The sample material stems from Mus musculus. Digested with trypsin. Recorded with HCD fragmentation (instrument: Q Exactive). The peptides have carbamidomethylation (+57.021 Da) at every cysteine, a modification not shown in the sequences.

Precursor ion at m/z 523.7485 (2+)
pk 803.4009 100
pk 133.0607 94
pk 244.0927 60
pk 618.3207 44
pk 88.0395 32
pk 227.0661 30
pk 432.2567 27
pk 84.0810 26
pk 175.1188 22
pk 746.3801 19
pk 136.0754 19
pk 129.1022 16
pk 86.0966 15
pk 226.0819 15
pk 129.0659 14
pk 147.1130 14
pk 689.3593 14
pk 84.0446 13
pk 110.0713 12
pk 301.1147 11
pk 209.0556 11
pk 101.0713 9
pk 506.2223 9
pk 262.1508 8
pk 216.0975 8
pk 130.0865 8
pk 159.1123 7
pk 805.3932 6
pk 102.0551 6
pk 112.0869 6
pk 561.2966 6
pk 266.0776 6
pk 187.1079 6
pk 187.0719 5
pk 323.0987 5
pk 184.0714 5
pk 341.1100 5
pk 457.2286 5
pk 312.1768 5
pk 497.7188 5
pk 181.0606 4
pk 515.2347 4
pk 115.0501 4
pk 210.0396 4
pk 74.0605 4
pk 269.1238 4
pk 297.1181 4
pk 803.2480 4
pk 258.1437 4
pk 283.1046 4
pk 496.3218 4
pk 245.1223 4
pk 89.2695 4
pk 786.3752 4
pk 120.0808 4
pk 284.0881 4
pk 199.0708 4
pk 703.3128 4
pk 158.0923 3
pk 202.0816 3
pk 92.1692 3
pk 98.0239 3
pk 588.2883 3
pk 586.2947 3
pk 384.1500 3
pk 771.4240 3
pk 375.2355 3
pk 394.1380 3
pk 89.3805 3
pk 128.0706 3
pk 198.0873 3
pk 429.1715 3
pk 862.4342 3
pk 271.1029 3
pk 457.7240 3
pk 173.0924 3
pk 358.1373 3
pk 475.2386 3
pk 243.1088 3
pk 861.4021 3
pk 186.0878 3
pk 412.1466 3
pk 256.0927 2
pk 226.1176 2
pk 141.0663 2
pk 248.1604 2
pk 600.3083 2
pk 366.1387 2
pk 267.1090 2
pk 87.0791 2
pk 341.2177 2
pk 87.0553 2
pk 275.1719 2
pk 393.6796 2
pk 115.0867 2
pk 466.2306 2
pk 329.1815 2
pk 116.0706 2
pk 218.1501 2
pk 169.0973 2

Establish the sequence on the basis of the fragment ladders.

The precursor at m/z 523.7485, charge 2+, has a neutral mass of 1045.482 Da.

y ions read from the C-terminal end; the starting point is water plus a proton (19.018):
y1 175.1188: +156.1010 = R
y2 262.1508: +87.0320 = S
y3 375.2355: +113.0847 = L/I
y4 432.2567: +57.0212 = G
y5 561.2966: +129.0399 = E
y6 618.3207: +57.0241 = G
y7 689.3593: +71.0386 = A
y8 746.3801: +57.0208 = G
y9 803.4009: +57.0208 = G
Subtract the last y ion from the whole peptide (MH+): 243.09 = a gap that fits D + Q, or E + N, or G + W (order open)

The b series is read from the N-terminus and starts from a proton (1.007):
b2 244.0927: +243.0854 = a gap that fits D + Q, or E + N, or G + W (order open)
b3 301.1147: +57.0220 = G
b4 358.1373: +57.0226 = G
b5 429.1715: +71.0342 = A

These steps get as far as <243.0854>GGAGEGLSR, leaving the gaps open. L is written for L/I.

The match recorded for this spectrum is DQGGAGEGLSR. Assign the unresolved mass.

DQ weighs 243.086, for the gap of 243.0854.
Calculated mass 1045.479 Da; observed 1045.482 Da.

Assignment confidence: almost certain
Matched peaks: {"175.1188": "y1", "262.1508": "y2", "375.2355": "y3", "432.2567": "y4", "561.2966": "y5", "618.3207": "y6", "689.3593": "y7", "746.3801": "y8", "803.4009": "y9", "466.2306": "y10++", "244.0927": "b2", "301.1147": "b3", "358.1373": "b4", "429.1715": "b5", "158.0923": "y1-NH3", "245.1223": "y2-NH3", "600.3083": "y6-H2O", "786.3752": "y9-NH3", "457.2286": "y10-H2O++", "457.7240": "y10-NH3++", "226.0819": "b2-H2O", "227.0661": "b2-NH3", "283.1046": "b3-H2O", "284.0881": "b3-NH3", "341.1100": "b4-NH3", "412.1466": "b5-NH3", "88.0395": "a1", "216.0975": "a2", "515.2347": "p-NH3++", "87.0553": "internal GG-CO", "115.0501": "internal GG", "129.0659": "internal GA", "186.0878": "internal QG", "187.0719": "internal GE", "243.1088": "internal QGG", "258.1437": "internal GLS", "84.0446": "imm. E-H2O", "86.0966": "imm. L/I", "101.0713": "imm. Q", "102.0551": "imm. E", "112.0869": "imm. R-NH3"}